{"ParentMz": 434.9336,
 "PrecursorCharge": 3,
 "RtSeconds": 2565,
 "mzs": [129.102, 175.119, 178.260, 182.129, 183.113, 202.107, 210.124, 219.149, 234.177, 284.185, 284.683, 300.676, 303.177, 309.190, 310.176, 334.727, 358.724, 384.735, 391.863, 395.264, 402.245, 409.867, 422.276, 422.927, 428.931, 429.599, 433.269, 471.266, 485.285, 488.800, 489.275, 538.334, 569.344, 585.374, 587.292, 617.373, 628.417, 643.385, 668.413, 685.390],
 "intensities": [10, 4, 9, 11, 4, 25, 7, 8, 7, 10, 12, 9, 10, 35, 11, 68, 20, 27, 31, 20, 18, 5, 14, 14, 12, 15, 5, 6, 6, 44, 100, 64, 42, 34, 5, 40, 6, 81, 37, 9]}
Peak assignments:
175.119: y1
210.124: b2-18
300.676: y5-17(2+)
303.177: y2
309.190: y5(2+)
310.176: b3-17
358.724: y6(2+)
402.245: y3
422.276: b4-18
428.931: precursor-18(3+)
471.266: y4-18
488.800: y8(2+)
489.275: y4
538.334: y9(2+)
569.344: b5-18
617.373: y5
668.413: b6-18
Putative IDs: {"QVVIFVKSVQR": 0.99}
Modifications: none
Chemical formula: C60H103N17O15
Monoisotopic mass: 1301.7820 Da
Precursor error: -2.3 ppm
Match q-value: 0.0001
Neutral mass: 1301.779 Da
Order not fixed by the main ion series: Q1-V2, I4-F5

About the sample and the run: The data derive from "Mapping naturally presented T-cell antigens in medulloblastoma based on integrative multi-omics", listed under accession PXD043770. The sample derives from Homo sapiens. Conditions of this sample: material: brain tumor tissue; clinical group: medulloblastoma; extract: HLA class I immunoprecipitation (W6/32). The peptides were not produced by a protease digestion step. Acquisition: CID on Orbitrap Fusion Lumos.